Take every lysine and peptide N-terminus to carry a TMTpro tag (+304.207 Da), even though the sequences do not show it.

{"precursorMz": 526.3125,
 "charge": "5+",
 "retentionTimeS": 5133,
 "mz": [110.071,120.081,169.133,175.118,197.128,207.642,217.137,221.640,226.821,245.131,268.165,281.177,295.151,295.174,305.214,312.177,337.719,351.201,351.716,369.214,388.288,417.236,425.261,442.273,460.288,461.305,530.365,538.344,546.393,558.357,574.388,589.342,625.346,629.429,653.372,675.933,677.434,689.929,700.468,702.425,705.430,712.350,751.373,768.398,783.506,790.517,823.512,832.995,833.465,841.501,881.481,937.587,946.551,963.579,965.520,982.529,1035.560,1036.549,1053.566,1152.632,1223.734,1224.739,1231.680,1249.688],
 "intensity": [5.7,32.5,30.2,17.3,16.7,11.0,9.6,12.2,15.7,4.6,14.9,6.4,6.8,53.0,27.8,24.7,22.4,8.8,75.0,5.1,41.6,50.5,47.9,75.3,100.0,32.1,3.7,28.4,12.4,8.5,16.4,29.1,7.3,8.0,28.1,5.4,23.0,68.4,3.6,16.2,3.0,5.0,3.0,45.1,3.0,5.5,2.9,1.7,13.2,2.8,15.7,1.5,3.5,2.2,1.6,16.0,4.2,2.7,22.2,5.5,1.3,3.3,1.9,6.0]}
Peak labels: y(1) = 175.118, y(2) = 312.177, y(3) = 425.261, y(4) = 538.344, y(5) = 653.372, y(6) = 768.398, y(7) = 881.481, y(8) = 982.529, y(9) = 1053.566, y(10) = 1152.632, y(11) = 1249.688, y(11)^2+ = 625.346, y(12)^2+ = 841.501, b(1) = 442.273, b(1)^2+ = 221.640, b(2) = 589.342, b(2)^2+ = 295.174, b(3) = 702.425, b(3)^2+ = 351.716, b(4) = 833.465, b(4)^2+ = 417.236, b(5) = 946.551, b(6)^2+ = 689.929, b(6)^3+ = 460.288, b(9)^2+ = 823.512, y(2)-17 = 295.151, y(6)-17 = 751.373, y(9)-18 = 1035.560, y(9)-17 = 1036.549, y(11)-18 = 1231.680, PV-28 internal = 169.133, PV internal = 197.128, LM-28 internal = 217.137, LM internal = 245.131, PVA internal = 268.165, PVAT internal = 369.214, KP internal = 530.365, IK internal = 546.393, KPV internal = 629.429, MIK internal = 677.434, KPVA internal = 700.468, LMIK internal = 790.517, imm H = 110.071, imm F = 120.081, cleaved tag = 305.214
Match: HFLMIKPVATLDDILHR
Est. probability: 0.99
Mods: only the fixed ones; Chemical formula: C109[13C]14H201N27[15N]4O29S; Mass error: -0.7 ppm; Bond coverage: 16 of 16; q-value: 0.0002; Measured neutral mass: 2626.526 Da

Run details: Protease for the digest: trypsin. Measurements were performed with Orbitrap Fusion Lumos as the instrument.